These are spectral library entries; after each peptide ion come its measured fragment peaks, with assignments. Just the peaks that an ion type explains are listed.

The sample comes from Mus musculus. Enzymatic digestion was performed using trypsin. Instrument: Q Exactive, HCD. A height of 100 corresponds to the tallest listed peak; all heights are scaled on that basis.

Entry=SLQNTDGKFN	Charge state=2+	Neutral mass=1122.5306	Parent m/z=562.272
mass,I,label
84.045,35,Q-NH3 immonium
84.081,27,K-NH3 immonium
86.097,57,L/I immonium
87.056,13,N immonium
101.071,49,Q immonium
120.081,23,F immonium
133.060,19,y(1)
173.128,100,a(2)
201.123,21,b(2)
263.102,5,y(2)-NH3
280.128,9,y(2)
329.183,5,b(3)
389.180,5,y(7)-H2O²⁺
408.224,5,y(3)
448.219,12,y(4)-NH3
453.207,10,y(8)-H2O²⁺
465.246,12,y(4)
580.271,8,y(5)
681.318,8,y(6)
795.363,9,y(7)
906.389,8,y(8)-NH3
END
Confidence in the match: confident

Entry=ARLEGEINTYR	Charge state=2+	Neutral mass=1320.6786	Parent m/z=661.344
mass,I,label
112.087,22,R-NH3 immonium
136.075,18,Y immonium
157.108,6,y(1)-H2O
158.092,29,y(1)-NH3
175.118,100,y(1)
211.118,37,b(2)-NH3
228.145,10,b(2)
321.155,9,y(2)-NH3
324.202,6,b(3)-NH3
470.272,10,b(4)
617.315,11,y(10)-NH3²⁺
652.337,6,parent-H2O²⁺
652.834,11,parent-NH3²⁺
656.335,16,b(6)
666.356,10,y(5)
769.419,8,b(7)
852.419,25,y(7)
883.461,9,b(8)
956.514,5,a(9)
981.462,16,y(8)
984.509,8,b(9)
1094.545,23,y(9)
1119.579,8,a(10)
1147.574,7,b(10)
END
Confidence in the match: confident

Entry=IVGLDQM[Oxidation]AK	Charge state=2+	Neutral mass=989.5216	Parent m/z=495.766
mass,I,label
72.081,18,V immonium
84.045,7,Q-NH3 immonium
84.081,17,K-NH3 immonium
86.097,100,L/I immonium
101.071,15,Q immonium
129.102,14,y(1)-H2O
130.086,6,y(1)-NH3
147.112,8,y(1)
185.164,42,a(2)
213.159,9,b(2)
218.149,2,y(2)
270.181,3,b(3)
301.186,2,y(3)-CH4SO
365.185,3,y(3)
429.245,3,y(4)-CH4SO
493.243,3,y(4)
544.270,3,y(5)-CH4SO
608.269,5,y(5)
714.376,19,y(7)-CH4SO
778.374,16,y(7)
813.445,3,y(8)-CH4SO
877.448,2,y(8)
END
Confidence in the match: confident

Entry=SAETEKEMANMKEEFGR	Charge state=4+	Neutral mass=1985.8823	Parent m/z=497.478
mass,I,label
158.092,11,y(1)-NH3
159.076,30,b(2)
173.092,15,int AE-CO
175.118,23,y(1)
201.086,10,int AE
203.102,12,int ET-CO
213.086,9,int ET-H2O
231.097,7,int ET
232.139,12,y(2)
379.208,31,y(3)
383.197,12,y(6)²⁺
448.717,8,y(7)²⁺
505.740,8,y(8)²⁺
508.251,44,y(4)
541.258,16,y(9)²⁺
606.778,16,y(10)²⁺
619.280,12,y(5)-H2O
633.956,7,y(16)³⁺
637.293,100,y(5)
662.293,11,y(11)-H2O²⁺
671.299,19,y(11)²⁺
726.834,6,y(12)-NH3²⁺
735.345,21,y(12)²⁺
765.387,47,y(6)
850.390,7,y(14)²⁺
896.428,17,y(7)
1010.472,12,y(8)
1081.504,11,y(9)
1212.546,8,y(10)
END
Confidence in the match: confident